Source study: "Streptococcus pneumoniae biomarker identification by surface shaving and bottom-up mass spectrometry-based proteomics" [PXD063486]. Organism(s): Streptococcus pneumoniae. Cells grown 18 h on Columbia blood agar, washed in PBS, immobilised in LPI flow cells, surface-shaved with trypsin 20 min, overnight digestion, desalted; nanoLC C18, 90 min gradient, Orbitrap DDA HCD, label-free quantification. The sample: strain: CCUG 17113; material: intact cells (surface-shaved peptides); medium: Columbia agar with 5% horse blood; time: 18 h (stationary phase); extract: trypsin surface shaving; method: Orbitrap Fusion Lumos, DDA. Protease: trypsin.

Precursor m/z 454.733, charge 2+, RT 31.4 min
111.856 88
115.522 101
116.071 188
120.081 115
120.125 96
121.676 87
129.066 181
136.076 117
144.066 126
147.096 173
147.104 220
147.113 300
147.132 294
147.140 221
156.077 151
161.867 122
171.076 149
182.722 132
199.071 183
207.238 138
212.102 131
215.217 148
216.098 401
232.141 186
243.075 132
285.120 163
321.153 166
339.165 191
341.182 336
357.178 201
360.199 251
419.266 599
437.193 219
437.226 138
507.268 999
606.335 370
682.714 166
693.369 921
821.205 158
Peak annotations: 120.081 -> imm(F), 199.071 -> b2-NH3, 216.098 -> b2, 232.141 -> y2, 285.120 -> b3-H2O, 360.199 -> y3, 507.268 -> y4, 606.335 -> y5, 693.369 -> y6
Candidates, best first:
* TNSVFQGR	0.99
Share of listed intensity explained: 40%
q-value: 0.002
Source protein: Ornithine carbamoyltransferase, catabolic (arcB, P65607)
Protein positions: 2-9
Species: Streptococcus pneumoniae
Observed mass: 907.451 Da
Stretches of unproven order: T1-N2, G7-R8